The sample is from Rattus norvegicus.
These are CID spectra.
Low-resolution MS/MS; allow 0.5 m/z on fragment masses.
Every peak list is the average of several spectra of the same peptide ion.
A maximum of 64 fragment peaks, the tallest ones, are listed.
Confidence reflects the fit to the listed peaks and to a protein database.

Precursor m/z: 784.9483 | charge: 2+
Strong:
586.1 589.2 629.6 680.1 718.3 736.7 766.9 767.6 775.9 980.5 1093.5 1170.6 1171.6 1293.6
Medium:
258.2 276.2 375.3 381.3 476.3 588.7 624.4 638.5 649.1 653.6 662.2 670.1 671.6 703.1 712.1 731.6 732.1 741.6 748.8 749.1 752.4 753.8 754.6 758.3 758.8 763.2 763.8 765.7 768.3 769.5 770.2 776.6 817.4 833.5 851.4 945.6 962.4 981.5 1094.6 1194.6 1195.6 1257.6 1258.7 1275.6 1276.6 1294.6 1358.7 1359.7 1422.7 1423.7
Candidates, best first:
- PLTSPQKVELTVEK | firm, 99%
Modifications: none; Formula: C70H121N17O23; Calculated mass: 1567.8821 Da; Explained intensity: 62%; Backbone bonds with an ion: 12 of 13; Order taken from the database: P5-Q6
Annotation: parent-H2O^2 at 775.9, y12^2 at 680.1, y10 at 1170.6, y10+i at 1171.6, y5 at 589.2, y10^2 at 586.1, b12 at 1293.6, b9 at 980.5, y6 at 718.3, b10 at 1093.5, y13^2 at 736.7, y11^2 at 629.6, y11 at 1257.6, b13 at 1422.7, b11 at 1194.6, b12+i at 1294.6, y12 at 1358.7, y7 at 817.4, y4 at 476.3, b7 at 752.4, b13+i at 1423.7, y11+i at 1258.7, b9+i at 981.5, b8-H2O at 833.5, y8 at 945.6, b10+i at 1094.6, b12-H2O at 1275.6, b8 at 851.4, y12+i at 1359.7, b11+i at 1195.6, y2 at 276.2, b6 at 624.4, b9-H2O at 962.4